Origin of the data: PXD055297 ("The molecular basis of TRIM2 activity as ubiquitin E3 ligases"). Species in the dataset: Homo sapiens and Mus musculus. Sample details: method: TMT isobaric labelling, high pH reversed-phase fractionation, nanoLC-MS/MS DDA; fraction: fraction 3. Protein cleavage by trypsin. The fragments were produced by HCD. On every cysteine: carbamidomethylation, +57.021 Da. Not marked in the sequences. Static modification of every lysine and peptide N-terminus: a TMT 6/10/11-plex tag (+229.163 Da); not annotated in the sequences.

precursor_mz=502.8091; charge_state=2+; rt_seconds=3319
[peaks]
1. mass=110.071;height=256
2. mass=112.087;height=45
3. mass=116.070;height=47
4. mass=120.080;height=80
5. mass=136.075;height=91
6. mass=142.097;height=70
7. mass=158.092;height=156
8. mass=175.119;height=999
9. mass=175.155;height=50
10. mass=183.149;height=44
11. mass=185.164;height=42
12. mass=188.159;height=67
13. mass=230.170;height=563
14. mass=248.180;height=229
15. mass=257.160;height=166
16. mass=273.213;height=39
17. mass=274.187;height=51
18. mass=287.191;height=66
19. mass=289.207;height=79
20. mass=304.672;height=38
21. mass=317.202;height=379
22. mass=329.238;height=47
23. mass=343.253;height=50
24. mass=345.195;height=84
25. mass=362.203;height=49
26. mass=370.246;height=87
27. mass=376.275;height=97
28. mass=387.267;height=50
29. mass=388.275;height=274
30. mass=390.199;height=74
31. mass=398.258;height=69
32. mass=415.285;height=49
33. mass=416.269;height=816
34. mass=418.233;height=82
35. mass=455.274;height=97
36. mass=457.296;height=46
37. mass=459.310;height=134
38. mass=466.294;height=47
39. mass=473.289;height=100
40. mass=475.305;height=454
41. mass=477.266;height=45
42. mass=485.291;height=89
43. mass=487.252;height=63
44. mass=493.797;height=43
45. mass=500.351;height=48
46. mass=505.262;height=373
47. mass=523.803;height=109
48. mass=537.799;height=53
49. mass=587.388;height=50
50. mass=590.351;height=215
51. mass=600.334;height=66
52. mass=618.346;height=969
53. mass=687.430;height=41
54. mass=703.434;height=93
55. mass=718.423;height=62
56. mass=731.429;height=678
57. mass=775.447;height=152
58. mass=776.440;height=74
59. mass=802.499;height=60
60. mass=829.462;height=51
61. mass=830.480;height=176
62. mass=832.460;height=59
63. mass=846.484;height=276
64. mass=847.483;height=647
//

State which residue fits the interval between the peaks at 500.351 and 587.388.
The gap comes to 87.037. The residue that fits is serine (S), residue mass 87.032.

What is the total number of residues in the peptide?
It contains 7 residues.

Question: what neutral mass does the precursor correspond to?
With 1.00728 as the proton mass, (m/z − 1.00728) × 2 = 1003.604 Da.

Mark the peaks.
175.12 [y1 +R] | 274.19 [y2 +V] | 387.27 [y3 +L] | 500.35 [y4 +L] | 587.39 [y5 +S] | 718.42 [y6 +M] | 287.19 [b1 +G] | 418.23 [b2 +M] | 505.26 [b3 +S] | 618.35 [b4 +L] | 731.43 [b5 +L] | 158.09 [y1-17] | 257.16 [y2-17] | 370.25 [y3-17] | 487.25 [b3-18] | 600.33 [b4-18] | 477.27 [a3] | 590.35 [a4] | 703.43 [a5] | 493.80 [precursor-18^2] | 112.09 [Imm-R-17] | 230.17 [whole tag]

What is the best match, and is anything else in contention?
GMSLLVR [firm]

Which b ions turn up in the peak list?
b1, b2, b3, b4 and b5.

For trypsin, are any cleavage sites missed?
No missed cleavages.